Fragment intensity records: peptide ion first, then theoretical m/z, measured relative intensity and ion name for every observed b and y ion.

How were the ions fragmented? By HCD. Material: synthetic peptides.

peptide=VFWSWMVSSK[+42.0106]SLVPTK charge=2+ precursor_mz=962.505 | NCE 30
147.113 8 y1
247.144 10 b2
248.160 10 y2
345.213 100 y3
433.223 4 b3
444.282 11 y4
520.255 4 b4
837.375 3 b6
901.535 4 y8
988.567 26 y9
1087.636 17 y10
1218.676 15 y11
1404.755 8 y12
1491.788 4 y13

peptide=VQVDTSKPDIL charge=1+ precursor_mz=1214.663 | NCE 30
228.134 100 b2
245.186 3 y2
327.203 25 b3
442.230 25 b4
457.266 26 y4
543.277 27 b5
585.361 37 y5
630.309 19 b6
672.393 14 y6
758.404 30 b7
773.440 16 y7
855.457 10 b8
888.467 8 y8
970.484 30 b9
987.536 5 y9
1083.568 20 b10

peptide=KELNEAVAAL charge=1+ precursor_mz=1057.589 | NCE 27
371.229 4 b3
485.272 4 b4
614.314 18 b5
685.352 42 b6
784.420 100 b7
855.457 72 b8
926.494 75 b9